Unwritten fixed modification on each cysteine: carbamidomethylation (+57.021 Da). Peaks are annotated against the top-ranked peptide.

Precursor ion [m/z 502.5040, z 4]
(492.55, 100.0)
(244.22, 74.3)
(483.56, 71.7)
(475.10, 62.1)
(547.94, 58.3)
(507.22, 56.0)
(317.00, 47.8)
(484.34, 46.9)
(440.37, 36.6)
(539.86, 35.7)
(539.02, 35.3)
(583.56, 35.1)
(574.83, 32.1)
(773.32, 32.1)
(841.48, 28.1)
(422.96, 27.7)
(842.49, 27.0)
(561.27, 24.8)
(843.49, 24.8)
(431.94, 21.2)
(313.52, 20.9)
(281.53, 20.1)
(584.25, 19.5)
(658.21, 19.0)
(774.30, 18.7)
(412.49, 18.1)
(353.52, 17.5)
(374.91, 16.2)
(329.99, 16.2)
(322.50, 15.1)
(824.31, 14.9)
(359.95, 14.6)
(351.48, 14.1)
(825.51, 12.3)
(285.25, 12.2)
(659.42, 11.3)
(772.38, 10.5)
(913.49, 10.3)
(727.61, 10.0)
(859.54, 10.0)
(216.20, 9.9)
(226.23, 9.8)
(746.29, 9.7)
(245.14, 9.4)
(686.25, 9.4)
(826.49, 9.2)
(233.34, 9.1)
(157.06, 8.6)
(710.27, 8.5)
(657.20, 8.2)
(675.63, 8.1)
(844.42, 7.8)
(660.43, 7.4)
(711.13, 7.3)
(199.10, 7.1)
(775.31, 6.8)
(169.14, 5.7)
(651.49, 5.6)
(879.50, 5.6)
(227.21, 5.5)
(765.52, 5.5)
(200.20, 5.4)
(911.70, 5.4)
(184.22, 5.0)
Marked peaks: {"244.22": "y2", "658.21": "y6", "329.99": "y6++", "913.49": "y9", "285.25": "b2", "651.49": "b6", "879.50": "b8", "440.37": "b8++", "483.56": "b9++", "547.94": "b10++", "583.56": "b11++", "675.63": "b13++", "226.23": "y2-H2O", "539.02": "b10-H2O++"}
Proposed sequence: RKPPTANNSQAPSTN[-17.0265]SEPK (toss-up, 60%)

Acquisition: The analysed material came from Homo sapiens. Sample conditions: strain: HEK293T; material: cells; treatment: tandem affinity purification with SFB-TLK1 bait; extract: streptavidin and S-protein affinity purified complexes. Enzyme used for proteolysis: trypsin. Note that the instrument was Orbitrap Fusion Lumos. Fragment m/z values are accurate only to about 0.5.